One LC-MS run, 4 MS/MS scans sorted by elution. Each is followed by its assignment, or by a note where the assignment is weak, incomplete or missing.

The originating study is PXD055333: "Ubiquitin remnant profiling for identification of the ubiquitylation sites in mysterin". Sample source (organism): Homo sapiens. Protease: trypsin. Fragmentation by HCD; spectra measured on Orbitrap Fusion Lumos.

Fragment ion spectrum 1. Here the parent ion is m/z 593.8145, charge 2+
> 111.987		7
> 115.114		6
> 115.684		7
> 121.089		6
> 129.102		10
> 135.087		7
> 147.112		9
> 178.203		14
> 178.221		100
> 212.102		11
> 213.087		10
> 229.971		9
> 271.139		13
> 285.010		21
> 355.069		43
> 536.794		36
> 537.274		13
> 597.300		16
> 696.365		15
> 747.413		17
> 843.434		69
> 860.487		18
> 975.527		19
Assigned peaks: y1-H2O at 129.102; y1 at 147.112; b2 at 212.102; y8++ at 536.794; y5 at 747.413; y6 at 860.487; y7 at 975.527
Candidate peptides:
#1 NPDITK[+114.0429]AWK (prob. 95%)
Cleavages seen: 5 of 8
Source protein: Arginine--tRNA ligase, cytoplasmic (RARS1, P54136)
Organism: Homo sapiens
Residues the ladder does not order: T5-W8

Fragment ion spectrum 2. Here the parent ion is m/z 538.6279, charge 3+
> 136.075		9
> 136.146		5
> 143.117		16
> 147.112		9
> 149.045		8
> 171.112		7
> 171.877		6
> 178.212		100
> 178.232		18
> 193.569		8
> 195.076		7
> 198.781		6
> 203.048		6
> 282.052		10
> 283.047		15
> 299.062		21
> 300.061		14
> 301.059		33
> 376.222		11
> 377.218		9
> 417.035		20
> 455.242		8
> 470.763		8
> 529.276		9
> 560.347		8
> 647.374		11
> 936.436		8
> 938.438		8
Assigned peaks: none
Candidate peptides: none found

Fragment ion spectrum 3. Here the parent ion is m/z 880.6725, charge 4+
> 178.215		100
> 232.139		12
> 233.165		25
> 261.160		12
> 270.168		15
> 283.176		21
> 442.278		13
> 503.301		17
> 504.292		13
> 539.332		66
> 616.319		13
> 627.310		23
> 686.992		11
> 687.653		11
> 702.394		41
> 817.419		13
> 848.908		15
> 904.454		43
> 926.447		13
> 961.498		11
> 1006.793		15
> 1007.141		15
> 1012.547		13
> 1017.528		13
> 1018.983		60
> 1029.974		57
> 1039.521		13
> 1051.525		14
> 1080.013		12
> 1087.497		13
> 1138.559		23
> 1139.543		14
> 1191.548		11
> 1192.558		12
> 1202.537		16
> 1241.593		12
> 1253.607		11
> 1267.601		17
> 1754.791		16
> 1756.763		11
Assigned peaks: y9 at 1138.559; y19++ at 1139.543; b20++ at 1191.548; y21++ at 1241.593; y10 at 1267.601
Candidate peptides:
#1 RKM[+15.9949]DEQSFFGGLLHVC[+57.0215]YAPEFETVEETRK (prob. 50%)

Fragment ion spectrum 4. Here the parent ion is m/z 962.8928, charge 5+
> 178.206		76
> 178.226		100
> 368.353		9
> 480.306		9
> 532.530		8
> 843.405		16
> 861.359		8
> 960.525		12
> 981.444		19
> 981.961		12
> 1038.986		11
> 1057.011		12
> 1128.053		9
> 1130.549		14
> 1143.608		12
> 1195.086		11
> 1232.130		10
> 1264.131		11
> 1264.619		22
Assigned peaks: none
Candidate peptides: none found